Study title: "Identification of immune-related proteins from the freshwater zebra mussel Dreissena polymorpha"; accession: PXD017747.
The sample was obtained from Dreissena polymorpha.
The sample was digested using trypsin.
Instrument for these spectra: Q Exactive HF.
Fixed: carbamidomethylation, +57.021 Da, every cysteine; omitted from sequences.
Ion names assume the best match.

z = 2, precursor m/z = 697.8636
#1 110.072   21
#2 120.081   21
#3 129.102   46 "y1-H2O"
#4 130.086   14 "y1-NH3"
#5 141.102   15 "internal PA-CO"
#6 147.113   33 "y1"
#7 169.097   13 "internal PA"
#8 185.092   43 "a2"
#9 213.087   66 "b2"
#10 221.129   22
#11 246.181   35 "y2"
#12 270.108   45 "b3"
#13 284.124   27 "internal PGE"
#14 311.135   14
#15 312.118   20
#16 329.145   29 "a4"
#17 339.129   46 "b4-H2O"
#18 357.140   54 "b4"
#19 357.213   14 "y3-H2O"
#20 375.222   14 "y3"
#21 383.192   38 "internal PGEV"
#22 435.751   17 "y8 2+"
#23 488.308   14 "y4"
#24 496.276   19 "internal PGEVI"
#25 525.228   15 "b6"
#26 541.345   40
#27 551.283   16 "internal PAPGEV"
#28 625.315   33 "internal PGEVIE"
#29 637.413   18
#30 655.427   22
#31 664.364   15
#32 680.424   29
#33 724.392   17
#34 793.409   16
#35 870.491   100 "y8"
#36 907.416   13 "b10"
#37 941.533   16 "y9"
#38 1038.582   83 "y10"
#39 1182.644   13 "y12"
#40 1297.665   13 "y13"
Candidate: PDGSPAPGEVIEVK
Estimated probability: 99%
Modifications: none; Chemical formula: C61H99N15O22; Calculated mass: 1393.7089 Da; Precursor error: +2.7 ppm; Matched intensity: 78%; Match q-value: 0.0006; Protein match: Alpha-2-macroglobulin (DPMN_107739, A0A9D4K7I7); Protein positions: 399-412; Protein's organism: Dreissena polymorpha; Termini: one end was not made by the enzyme